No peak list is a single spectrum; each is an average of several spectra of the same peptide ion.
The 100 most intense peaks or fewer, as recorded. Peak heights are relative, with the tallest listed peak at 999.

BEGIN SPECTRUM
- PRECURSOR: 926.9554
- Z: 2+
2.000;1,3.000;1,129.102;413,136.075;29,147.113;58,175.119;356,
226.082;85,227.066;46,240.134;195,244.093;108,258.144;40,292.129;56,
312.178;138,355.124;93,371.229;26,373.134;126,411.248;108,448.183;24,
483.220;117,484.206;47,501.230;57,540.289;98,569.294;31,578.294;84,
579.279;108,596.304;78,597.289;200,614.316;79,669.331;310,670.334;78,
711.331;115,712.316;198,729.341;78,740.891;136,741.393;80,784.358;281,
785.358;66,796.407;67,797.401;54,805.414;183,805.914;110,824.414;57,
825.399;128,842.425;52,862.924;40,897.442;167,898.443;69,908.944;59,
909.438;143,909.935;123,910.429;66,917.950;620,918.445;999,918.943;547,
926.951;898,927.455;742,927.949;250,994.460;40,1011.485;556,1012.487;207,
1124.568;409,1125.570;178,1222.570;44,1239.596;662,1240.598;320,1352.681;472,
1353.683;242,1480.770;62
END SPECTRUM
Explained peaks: 918.445 is precursor-NH3++; 926.951 is precursor++; 927.455 is precursor++ M+1; 1239.596 is y10+; 917.950 is precursor-H2O++; 1011.485 is y8+; 918.943 is precursor-NH3++ M+1; 1352.681 is y11+; 1124.568 is y9+; 175.119 is y1+; 1240.598 is y10+ M+1; 669.331 is y5+; 784.358 is y6+; 927.949 is precursor++ M+2; 1353.683 is y11+ M+1; 1012.487 is y8+ M+1; 597.289 is b5-NH3+; 712.316 is b6-NH3+; 240.134 is int(EK-H2O); 805.414 is y13++; 1125.570 is y9+ M+1; 897.442 is y7+; 312.178 is y2+; 740.891 is y12++; 825.399 is b7-NH3+; 373.134 is b3+; 483.220 is b4-H2O+; 711.331 is b6-H2O+; 805.914 is y13++ M+1; 411.248 is y3+; 244.093 is b2+; 540.289 is y4+; 355.124 is b3-H2O+; 226.082 is b2-H2O+; 741.393 is y12++ M+1; 614.316 is b5+; 729.341 is b6+; 596.304 is b5-H2O+; 670.334 is y5+ M+1; 898.443 is y7+ M+1; 796.407 is y13-H2O++; 785.358 is y6+ M+1; 1480.770 is y12+; 824.414 is b7-H2O+; 501.230 is b4+; 842.425 is b7+; 484.206 is b4-NH3+; 227.066 is b2-NH3+; 1222.570 is y10-NH3+; 258.144 is int(EK); 994.460 is y8-NH3+; 862.924 is y14++; 371.229 is int(EKL)
Proposed peptides:
* QDEKLDINIDEEVHR - secure, 99%
Molecular formula: C77H125N23O30; Monoisotopic mass: 1851.8963 Da; From protein: Acetyl-coenzyme A carboxylase carboxyl transferase subunit alpha (accA, P0ABD5); Protein's organism: Escherichia coli

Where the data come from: The sample was sourced from Escherichia coli. Which fragmentation method? HCD.